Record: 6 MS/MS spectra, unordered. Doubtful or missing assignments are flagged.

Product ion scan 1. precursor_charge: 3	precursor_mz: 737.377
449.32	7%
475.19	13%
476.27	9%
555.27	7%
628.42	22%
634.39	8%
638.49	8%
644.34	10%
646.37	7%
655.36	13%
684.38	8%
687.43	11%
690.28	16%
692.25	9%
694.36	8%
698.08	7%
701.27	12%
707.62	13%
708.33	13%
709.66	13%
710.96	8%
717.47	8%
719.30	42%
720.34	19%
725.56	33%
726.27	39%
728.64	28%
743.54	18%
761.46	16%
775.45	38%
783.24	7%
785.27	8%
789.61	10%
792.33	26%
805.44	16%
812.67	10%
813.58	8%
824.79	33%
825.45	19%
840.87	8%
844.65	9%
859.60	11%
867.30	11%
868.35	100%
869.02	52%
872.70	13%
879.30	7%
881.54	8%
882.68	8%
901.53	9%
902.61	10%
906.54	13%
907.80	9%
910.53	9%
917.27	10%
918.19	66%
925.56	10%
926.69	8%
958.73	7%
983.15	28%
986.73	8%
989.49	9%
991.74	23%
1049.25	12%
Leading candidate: none found

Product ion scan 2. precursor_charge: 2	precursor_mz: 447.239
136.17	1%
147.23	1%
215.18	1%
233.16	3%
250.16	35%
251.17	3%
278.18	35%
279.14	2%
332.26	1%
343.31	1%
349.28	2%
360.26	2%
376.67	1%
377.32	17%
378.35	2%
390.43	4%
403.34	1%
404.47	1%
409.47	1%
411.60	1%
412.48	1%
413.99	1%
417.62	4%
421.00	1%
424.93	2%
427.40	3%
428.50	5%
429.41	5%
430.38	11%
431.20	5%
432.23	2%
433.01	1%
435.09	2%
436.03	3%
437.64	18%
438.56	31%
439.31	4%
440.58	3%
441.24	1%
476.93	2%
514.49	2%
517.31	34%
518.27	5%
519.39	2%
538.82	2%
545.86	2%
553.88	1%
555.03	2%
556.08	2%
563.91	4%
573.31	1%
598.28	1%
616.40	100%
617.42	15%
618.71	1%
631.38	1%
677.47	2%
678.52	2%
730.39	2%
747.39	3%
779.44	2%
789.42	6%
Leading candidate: NYVAEAVK
Posterior probability: 65%
Fragment matches: a2 250.16; b2 278.18; b3-NH3 360.26; b3 377.32; b3+i 378.35; y7²⁺ 390.43; b4-H2O 430.38; prec-H2O²⁺ 438.56; y5 517.31; y5+i 518.27; y6 616.40; y6+i 617.42; b7 747.39

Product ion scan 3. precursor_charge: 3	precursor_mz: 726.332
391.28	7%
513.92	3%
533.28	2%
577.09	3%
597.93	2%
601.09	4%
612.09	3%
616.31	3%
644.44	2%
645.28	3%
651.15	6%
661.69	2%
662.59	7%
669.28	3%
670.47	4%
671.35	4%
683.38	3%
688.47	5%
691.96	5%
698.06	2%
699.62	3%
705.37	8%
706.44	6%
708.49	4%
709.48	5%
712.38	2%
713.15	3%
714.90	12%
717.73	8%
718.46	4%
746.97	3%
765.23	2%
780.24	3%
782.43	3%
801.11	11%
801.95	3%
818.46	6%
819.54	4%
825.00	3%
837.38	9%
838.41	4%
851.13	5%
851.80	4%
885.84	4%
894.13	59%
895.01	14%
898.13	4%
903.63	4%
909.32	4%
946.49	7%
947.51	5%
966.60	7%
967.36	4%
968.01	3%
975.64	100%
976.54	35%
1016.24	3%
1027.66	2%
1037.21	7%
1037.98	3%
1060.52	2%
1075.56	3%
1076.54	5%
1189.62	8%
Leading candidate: no reliable match

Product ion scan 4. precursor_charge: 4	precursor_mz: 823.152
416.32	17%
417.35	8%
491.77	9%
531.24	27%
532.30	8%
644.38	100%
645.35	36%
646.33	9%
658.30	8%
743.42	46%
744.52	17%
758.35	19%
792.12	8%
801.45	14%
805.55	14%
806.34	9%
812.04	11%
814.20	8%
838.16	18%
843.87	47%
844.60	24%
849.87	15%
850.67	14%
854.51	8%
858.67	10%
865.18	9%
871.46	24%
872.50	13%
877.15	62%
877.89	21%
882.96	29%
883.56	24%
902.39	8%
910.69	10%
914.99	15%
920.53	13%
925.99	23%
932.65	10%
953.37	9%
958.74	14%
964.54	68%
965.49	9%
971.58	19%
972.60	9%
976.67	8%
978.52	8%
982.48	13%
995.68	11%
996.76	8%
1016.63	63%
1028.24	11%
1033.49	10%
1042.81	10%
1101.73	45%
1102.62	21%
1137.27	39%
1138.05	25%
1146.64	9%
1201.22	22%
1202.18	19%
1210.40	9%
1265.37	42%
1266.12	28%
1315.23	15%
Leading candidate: unidentified

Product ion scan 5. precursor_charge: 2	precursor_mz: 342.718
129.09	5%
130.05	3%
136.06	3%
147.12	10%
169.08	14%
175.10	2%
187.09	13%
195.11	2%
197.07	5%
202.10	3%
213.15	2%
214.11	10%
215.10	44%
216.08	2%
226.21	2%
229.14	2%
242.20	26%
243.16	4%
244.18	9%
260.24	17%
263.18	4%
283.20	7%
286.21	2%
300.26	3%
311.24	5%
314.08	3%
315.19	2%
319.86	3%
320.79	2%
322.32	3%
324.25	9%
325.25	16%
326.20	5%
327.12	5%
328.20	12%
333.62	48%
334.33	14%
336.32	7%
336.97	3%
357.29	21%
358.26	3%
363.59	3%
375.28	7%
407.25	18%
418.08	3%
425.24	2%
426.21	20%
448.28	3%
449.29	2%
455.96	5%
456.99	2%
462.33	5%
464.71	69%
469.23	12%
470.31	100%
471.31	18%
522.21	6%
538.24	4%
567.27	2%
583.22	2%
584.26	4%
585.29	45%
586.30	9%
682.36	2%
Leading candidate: not identified

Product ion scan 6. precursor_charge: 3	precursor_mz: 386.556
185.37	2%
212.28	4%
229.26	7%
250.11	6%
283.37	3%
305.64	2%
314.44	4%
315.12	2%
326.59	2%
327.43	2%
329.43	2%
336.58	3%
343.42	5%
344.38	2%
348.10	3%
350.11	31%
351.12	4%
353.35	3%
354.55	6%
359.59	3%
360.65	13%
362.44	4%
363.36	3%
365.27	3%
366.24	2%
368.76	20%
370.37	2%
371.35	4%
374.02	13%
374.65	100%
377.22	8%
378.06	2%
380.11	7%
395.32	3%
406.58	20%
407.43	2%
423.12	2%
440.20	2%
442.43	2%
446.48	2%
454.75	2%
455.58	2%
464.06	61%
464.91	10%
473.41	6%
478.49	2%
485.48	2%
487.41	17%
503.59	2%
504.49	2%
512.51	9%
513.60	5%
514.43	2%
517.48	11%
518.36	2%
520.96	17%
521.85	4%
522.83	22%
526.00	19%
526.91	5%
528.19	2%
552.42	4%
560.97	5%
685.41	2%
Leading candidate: LAKNEEVLNK
Posterior probability: 65%
Fragment matches: y3 374.65; y4 473.41; y8²⁺ 487.41; y9²⁺ 522.83; b6 685.41

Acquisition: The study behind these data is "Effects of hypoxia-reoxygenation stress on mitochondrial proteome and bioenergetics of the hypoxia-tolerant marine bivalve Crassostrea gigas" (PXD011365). organism=Magallana gigas. Digestion: trypsin. Fragments were measured at unit resolution, so match them within 0.5 m/z.